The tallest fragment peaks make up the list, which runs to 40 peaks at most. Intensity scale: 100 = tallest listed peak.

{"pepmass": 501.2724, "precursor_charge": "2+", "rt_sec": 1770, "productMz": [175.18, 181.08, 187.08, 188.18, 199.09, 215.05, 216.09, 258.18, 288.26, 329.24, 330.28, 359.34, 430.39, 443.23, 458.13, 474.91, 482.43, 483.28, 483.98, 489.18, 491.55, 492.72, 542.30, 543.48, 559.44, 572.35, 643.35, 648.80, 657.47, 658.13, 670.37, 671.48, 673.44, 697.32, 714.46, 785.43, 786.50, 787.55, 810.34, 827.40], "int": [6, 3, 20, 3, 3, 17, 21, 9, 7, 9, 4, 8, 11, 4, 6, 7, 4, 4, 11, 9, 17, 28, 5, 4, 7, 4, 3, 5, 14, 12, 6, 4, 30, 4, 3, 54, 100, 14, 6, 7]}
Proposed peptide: SQLNEAAIR - 0.99
Molecular formula: C41H72N14O15
Precursor error: +0.1 ppm
Backbone bonds with an ion: 7 of 8
Precursor neutral mass: 1000.530 Da
Interpreted peaks: y1 at 175.18; b2-NH3 at 199.09; b2 at 216.09; y2 at 288.26; b3 at 329.24; y3 at 359.34; y4 at 430.39; b4 at 443.23; y5-NH3 at 542.30; y5 at 559.44; b5 at 572.35; b6 at 643.35; y6 at 673.44; b7-NH3 at 697.32; b7 at 714.46; y7 at 786.50; y7 isotope at 787.55; b8 at 827.40

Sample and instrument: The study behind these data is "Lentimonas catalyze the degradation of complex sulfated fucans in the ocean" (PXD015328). Recorded for this sample: organism: Lentimonas sp; material: cells; extract: soluble proteins, in-gel tryptic digest. The protein sample was treated with trypsin for digestion. Instrument used: LTQ Orbitrap. Fragmentation used: CID. Expect fragment mass errors of up to 0.5 m/z.